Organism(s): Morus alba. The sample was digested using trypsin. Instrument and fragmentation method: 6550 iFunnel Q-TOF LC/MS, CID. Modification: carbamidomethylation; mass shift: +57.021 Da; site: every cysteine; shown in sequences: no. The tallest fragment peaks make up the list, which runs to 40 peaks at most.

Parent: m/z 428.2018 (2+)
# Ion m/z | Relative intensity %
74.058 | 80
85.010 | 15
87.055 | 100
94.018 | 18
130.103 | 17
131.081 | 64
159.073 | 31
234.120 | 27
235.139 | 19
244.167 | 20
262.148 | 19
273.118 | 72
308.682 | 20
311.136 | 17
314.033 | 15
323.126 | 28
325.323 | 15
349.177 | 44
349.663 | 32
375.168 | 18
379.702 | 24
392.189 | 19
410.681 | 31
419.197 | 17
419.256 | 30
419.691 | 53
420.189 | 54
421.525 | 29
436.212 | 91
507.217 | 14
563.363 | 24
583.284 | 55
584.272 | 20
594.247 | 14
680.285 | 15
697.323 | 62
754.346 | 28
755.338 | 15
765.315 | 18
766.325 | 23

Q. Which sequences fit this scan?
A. TGNFSSSR (0.99)

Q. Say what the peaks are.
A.
  87.055 imm. N
  436.212 y4
  74.058 a1
  273.118 b3
  131.081 a2
  697.323 y6
  583.284 y5
  420.189 b4
  419.691 p-NH3²⁺
  349.177 y3
  159.073 b2
  754.346 y7
  392.189 a4
  262.148 y2
  419.197 p-H2O²⁺
  680.285 y6-NH3
  507.217 b5
  594.247 b6

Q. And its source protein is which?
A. DAZ-associated protein 1 (L484_005944, W9QSX8, Morus notabilis), residues 92 to 99.

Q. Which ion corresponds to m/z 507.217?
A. The ion observed at m/z 507.217 is b5. It represents the first 5 residues (TGNFS), charge 1+.

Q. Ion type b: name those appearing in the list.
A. b2, b3, b4, b5 and b6.